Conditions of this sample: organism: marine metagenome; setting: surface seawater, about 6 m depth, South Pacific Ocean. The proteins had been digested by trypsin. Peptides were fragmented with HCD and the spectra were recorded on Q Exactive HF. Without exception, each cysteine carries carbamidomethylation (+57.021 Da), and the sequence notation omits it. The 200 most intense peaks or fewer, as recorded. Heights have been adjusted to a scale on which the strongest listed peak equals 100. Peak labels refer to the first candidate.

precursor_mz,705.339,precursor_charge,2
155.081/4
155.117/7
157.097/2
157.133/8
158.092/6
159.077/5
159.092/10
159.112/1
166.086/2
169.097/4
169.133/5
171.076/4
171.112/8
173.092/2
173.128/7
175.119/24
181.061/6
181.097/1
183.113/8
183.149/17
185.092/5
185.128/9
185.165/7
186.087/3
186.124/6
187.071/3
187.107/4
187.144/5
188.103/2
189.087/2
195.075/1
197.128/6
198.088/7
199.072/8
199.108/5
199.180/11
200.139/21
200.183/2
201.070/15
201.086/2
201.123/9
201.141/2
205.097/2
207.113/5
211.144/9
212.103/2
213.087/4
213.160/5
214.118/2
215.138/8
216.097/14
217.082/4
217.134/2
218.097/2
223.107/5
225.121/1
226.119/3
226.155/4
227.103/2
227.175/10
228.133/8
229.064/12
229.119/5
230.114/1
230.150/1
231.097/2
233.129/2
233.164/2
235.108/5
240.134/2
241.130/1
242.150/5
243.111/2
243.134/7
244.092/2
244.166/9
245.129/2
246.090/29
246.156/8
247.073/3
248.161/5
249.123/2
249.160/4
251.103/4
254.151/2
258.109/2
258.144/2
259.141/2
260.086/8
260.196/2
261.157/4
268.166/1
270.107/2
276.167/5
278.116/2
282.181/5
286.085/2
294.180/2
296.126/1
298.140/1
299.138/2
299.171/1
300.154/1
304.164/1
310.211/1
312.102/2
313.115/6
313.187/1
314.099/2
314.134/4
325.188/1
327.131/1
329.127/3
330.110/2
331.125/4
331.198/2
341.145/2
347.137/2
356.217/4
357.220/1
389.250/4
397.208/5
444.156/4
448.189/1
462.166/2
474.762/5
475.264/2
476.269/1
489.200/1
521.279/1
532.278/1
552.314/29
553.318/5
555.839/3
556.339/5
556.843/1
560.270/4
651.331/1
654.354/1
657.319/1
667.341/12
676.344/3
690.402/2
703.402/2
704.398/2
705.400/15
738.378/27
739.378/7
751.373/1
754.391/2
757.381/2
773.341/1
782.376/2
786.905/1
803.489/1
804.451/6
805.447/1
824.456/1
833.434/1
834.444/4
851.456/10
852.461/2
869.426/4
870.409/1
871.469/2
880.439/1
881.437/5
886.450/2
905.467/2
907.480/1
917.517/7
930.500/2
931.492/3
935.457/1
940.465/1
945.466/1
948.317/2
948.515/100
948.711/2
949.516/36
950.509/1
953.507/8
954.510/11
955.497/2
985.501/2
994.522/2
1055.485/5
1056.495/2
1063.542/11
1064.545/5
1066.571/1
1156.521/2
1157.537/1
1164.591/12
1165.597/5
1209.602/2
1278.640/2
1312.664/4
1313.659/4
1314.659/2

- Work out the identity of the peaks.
  175.119 -> y1+; 276.167 -> y2+; 389.250 -> y3+; 552.314 -> y4+; 667.341 -> y5+; 738.378 -> y6+; 851.456 -> y7+; 948.515 -> y8+; 474.762 -> y8++; 1063.542 -> y9+; 532.278 -> y9++; 1164.591 -> y10+; 1278.640 -> y11+; 246.090 -> b2+; 347.137 -> b3+; 462.166 -> b4+; 158.092 -> y1-NH3+; 259.141 -> y2-NH3+; 930.500 -> y8-H2O+; 931.492 -> y8-NH3+; 229.064 -> b2-NH3+; 329.127 -> b3-H2O+; 330.110 -> b3-NH3+; 444.156 -> b4-H2O+; 218.097 -> a2+; 282.181 -> int(PIA); 296.126 -> int(TDP-H2O); 300.154 -> int(IAD); 313.115 -> int(NTD-H2O); 314.134 -> int(TDP); 331.125 -> int(NTD); 397.208 -> int(DPIA); 560.270 -> int(PIADY); 475.264 -> y8++ isotope; 553.318 -> y4+ isotope; 739.378 -> y6+ isotope; 852.461 -> y7+ isotope; 949.516 -> y8+ isotope; 1064.545 -> y9+ isotope; 1165.597 -> y10+ isotope

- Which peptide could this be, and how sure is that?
  MNTDPIADYLTR
Posterior probability: 99%

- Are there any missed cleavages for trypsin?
  Count: 0.

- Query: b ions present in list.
  b2, b3 and b4.